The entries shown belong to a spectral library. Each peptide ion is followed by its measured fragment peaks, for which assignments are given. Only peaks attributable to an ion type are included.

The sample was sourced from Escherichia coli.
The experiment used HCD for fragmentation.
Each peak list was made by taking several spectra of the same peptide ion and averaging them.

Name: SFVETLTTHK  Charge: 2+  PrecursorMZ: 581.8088
120.081,26.9 [imm(F)] 129.102,14.0 [y1-H2O+] 130.086,6.4 [y1-NH3+] 147.113,7.2 [y1+] 201.123,13.8 [int VE-CO]
207.113,100.0 [a2+] 229.118,6.6 [int VE] 235.108,47.6 [b2+] 239.113,7.0 [int TH] 266.160,7.9 [y2-H2O+]
284.172,15.0 [y2+] 334.178,6.8 [b3+] 385.220,9.4 [y3+] 486.267,10.8 [y4+] 564.263,4.1 [b5+]
599.349,5.8 [y5+] 700.399,24.5 [y6+] 811.430,10.1 [y7-H2O+] 829.443,24.2 [y7+] 928.514,20.6 [y8+]
Estimated probability: 99%